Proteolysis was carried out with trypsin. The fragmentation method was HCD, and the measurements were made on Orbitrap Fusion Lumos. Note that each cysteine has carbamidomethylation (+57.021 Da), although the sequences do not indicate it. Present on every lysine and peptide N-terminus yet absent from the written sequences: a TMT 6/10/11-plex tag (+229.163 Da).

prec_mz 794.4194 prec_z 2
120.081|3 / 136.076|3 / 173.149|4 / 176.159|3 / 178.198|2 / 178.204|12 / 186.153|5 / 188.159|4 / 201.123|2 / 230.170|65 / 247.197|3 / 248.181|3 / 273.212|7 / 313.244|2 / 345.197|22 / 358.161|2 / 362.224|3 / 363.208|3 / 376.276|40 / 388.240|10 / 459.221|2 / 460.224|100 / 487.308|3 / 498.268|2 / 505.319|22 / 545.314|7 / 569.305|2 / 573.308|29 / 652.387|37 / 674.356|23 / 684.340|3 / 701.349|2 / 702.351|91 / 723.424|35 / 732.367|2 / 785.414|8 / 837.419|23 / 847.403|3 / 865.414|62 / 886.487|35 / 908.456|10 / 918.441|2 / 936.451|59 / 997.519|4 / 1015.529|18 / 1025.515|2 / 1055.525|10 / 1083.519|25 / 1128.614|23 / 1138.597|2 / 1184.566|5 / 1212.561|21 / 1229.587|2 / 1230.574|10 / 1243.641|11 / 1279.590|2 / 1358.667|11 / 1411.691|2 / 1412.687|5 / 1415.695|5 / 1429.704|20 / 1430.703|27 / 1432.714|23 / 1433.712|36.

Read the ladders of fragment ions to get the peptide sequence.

Precursor m/z 794.4194 at 2+ works out to 1586.824 Da neutral mass.

y ions, from the C-terminus, starting at water plus a proton (19.018):
y1 376.276: +357.258 = K(+229.16)
y2 505.319: +129.043 = E
y3 652.387: +147.068 = F
y4 723.424: +71.037 = A
y5 886.487: +163.063 = Y
y6 1015.529: +129.042 = E
y7 1128.614: +113.085 = L/I
y8 1243.641: +115.027 = D
Difference between MH+ and the last y ion: 344.19 = D with the terminal +229.16

Beginning at a proton (1.007), read the b ions from the N-terminus:
b1 345.197: +344.190 = D with the terminal +229.16
b2 460.224: +115.027 = D
b3 573.308: +113.084 = L/I
b4 702.351: +129.043 = E
b5 865.414: +163.063 = Y
b6 936.451: +71.037 = A
b7 1083.519: +147.068 = F
b8 1212.561: +129.042 = E
MH+ minus water minus the last b ion: 357.26 = K(+229.16)

The peptide in the match is DDLEYAFEK, at 1586.823 Da by calculation. Caveat: nothing in these steps tells L from I.

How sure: 0.99
Peak assignments:
120.081	F immonium
136.076	Y immonium
230.170	tag ion
345.197	b1
358.161	internal-DLE
376.276	y1
460.224	b2
487.308	y2-H2O
505.319	y2
545.314	a3
573.308	b3
652.387	y3
674.356	a4
684.340	b4-H2O
702.351	b4
723.424	y4
785.414	p-H2O²⁺
837.419	a5
847.403	b5-H2O
865.414	b5
886.487	y5
908.456	a6
918.441	b6-H2O
936.451	b6
997.519	y6-H2O
1015.529	y6
1055.525	a7
1083.519	b7
1128.614	y7
1184.566	a8
1212.561	b8
1243.641	y8